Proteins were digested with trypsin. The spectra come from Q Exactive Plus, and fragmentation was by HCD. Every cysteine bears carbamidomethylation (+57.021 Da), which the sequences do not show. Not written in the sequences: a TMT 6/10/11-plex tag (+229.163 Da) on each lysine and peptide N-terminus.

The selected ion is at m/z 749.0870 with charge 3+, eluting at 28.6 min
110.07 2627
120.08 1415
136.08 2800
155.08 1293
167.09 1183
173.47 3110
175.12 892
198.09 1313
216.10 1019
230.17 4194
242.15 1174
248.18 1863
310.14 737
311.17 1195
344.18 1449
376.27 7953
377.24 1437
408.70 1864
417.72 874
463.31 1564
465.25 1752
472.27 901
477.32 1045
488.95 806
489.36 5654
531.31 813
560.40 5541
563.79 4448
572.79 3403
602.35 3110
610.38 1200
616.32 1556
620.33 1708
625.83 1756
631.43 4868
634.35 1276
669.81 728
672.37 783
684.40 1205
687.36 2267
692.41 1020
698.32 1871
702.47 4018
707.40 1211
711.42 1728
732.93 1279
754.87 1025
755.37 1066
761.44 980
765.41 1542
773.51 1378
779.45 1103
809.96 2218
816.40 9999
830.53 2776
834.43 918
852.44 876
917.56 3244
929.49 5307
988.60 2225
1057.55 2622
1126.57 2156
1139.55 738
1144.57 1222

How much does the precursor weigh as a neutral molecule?
2244.239 Da. Working: subtract the proton mass 1.00728 from the m/z, then multiply by 3.

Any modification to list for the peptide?
No reportable modification.

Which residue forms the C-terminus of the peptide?
Lysine (K)

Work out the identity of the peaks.
198.09: int. QS-H2O, 216.10: int. QS, 230.17: whole tag, 242.15: int. LQ, 376.27: y1, 489.36: y2, 560.40: y3, 616.32: b4, 631.43: y4, 687.36: b5, 702.47: y5, 773.51: y6, 816.40: b6, 830.53: y7, 917.56: y8, 929.49: b7, 988.60: y9, 1057.55: b8, 1126.57: b9-H2O, 1144.57: b9

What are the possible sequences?
ASNNAELQSLASGAAAAIK [99%]